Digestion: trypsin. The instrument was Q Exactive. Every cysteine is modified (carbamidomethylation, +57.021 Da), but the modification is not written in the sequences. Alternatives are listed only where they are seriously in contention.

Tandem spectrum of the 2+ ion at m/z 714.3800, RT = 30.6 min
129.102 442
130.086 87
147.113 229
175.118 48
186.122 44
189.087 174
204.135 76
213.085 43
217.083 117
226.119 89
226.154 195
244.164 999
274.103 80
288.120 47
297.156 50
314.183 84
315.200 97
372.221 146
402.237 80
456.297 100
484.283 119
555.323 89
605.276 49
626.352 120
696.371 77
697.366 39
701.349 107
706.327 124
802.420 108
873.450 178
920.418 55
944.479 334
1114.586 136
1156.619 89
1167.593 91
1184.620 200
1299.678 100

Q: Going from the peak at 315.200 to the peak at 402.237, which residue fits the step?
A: Difference 87.037, in line with serine (S) (residue mass 87.032).

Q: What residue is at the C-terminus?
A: Lysine (K)

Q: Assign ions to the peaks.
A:
147.113,y1
244.164,y2
315.200,y3
402.237,y4
701.349,y7
802.420,y8
873.450,y9
944.479,y10
1114.586,y12
1299.678,y14
186.122,b2
314.183,b3
484.283,b5
555.323,b6
626.352,b7
1184.620,b13
129.102,y1-H2O
130.086,y1-NH3
226.154,y2-H2O
297.156,b3-NH3
1167.593,b13-NH3

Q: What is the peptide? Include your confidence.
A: KGQGIAATGNQSAPK
Estimated confidence: confident